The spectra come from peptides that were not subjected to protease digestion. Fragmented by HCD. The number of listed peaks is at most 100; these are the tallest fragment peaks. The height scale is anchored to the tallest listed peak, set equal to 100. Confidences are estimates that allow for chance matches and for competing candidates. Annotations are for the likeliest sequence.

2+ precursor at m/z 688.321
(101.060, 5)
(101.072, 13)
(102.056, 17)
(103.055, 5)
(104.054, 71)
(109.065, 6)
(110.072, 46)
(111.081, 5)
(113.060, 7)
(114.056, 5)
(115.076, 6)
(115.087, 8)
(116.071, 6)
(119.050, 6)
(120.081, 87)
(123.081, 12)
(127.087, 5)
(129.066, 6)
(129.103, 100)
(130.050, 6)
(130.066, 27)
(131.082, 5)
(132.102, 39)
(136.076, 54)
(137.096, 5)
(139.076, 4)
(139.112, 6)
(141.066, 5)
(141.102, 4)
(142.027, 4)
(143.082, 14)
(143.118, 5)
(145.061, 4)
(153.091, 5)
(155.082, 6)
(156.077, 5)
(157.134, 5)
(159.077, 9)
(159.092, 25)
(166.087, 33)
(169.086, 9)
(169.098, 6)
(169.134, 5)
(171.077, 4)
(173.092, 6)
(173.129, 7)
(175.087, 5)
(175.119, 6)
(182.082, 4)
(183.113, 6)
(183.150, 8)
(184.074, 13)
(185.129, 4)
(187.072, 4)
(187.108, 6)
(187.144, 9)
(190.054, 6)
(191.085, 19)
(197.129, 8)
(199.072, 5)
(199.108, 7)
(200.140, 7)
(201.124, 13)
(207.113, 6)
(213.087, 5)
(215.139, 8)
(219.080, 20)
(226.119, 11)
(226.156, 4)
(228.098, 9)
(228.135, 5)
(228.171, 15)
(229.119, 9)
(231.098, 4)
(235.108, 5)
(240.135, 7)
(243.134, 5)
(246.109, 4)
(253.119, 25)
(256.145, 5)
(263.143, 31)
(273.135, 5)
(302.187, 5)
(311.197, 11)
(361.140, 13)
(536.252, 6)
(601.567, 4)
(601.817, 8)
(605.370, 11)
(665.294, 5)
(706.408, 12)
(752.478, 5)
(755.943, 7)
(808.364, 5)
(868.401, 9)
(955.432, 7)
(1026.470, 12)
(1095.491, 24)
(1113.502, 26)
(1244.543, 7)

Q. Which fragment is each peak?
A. {"132.102": "y1 +I", "263.143": "y2 +M", "808.364": "y7", "868.401": "b6", "955.432": "b7 +S", "1026.470": "b8 +A", "1113.502": "b9 +S", "1244.543": "b10 +M", "665.294": "b5-NH3", "1095.491": "b9-H2O", "228.098": "int. SAS-H2O", "246.109": "int. SAS", "102.056": "Imm-E", "104.054": "Imm-M", "120.081": "Imm-F", "136.076": "Imm-Y", "159.092": "Imm-W"}

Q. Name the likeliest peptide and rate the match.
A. KYFENWSASMI
Probability correct: 0.99
Could also be: none close

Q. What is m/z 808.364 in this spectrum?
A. m/z 808.364 is assigned as y7, that is, the last 7 residues (NWSASMI), charge 1+.